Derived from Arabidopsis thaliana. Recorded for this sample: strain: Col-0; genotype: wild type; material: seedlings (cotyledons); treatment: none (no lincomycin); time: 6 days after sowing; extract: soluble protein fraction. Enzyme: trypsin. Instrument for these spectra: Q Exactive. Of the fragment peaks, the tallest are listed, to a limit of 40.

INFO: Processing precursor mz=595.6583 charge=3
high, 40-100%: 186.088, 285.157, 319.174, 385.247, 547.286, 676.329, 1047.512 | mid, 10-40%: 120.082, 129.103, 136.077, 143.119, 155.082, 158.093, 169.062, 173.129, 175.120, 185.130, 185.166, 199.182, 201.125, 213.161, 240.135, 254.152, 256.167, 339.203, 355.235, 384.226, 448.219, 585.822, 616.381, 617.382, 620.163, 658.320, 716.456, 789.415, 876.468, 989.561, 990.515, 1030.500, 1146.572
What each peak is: y1 +R 175.120; y3 +GS 319.174; y4 +E 448.219; y5 +V 547.286; y6 +E 676.329; y7 +L 789.415; y10 +GNS 1047.512; y11 +V 1146.572; b2 +AN 186.088; b3 +V 285.157; b4 +V 384.226; y6-H2O 658.320; b2-NH3 169.062; a2 158.093; int SL-CO 173.129; int IA 185.130; int VI-CO 185.166; int SL 201.125; int VI 213.161; int IAA 256.167; int VIAA 355.235
Top candidate: ANVVIAAVGNSLEVEGSR
Certainty: firm
Mods: none; Elemental formula: C75H129N23O27; Explained intensity: 60%; Backbone bonds with an ion: 11 of 17; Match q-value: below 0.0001; Order not fixed by the main ion series: A1-N2, I5-A7, G9-S11, G16-S17